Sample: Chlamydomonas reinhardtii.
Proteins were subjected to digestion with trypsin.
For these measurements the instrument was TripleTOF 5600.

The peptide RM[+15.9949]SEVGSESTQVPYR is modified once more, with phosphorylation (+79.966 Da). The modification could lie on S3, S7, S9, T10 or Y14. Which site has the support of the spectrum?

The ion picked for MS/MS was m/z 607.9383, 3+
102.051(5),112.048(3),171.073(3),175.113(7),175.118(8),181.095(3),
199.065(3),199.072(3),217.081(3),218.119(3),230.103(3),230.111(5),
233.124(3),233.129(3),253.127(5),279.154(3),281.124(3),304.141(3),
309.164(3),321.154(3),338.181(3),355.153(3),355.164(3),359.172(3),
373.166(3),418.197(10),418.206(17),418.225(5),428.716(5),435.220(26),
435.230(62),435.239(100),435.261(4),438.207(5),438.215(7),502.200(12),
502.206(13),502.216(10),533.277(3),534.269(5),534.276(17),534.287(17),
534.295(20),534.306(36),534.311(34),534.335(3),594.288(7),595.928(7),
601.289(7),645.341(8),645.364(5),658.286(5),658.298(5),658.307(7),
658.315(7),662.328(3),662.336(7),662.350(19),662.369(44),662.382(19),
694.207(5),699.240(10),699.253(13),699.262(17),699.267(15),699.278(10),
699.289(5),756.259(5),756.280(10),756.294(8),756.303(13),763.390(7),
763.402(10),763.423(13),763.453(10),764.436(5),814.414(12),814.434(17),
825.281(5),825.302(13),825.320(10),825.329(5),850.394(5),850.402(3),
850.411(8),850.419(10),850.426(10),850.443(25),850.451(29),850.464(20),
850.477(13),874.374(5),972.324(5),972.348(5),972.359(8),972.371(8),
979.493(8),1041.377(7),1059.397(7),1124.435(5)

Take b5 at 699.253 and b6 at 756.280: this evidence fits S3 and not S7. Take b5 at 699.253, b6 at 756.280 and y7 at 850.443: this evidence fits S3 and not S9. A fit to b5 at 699.253, b6 at 756.280 and y7 at 850.443 is obtained with S3 and not with T10. It sits on S3: RM[+15.9949]S[+79.9663]EVGSESTQVPYR.

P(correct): 99%
Peaks accounted for:
y3: 435.239
y5: 662.369
y4: 534.306
y7: 850.443
y3-NH3: 418.206
b4-H3PO4: 502.206
b5: 699.253
b7-H2O: 825.302
b6: 756.280
y6: 763.402
y1: 175.118
y5-NH3: 645.341
y8: 979.493
b9-H2O: 1041.377
b9: 1059.397
b6-H3PO4: 658.298
b8-H3PO4: 874.374
b8: 972.348
y3^2+: 218.119
b2: 304.141
y2-NH3: 321.154
y2: 338.181
b3-H3PO4: 373.166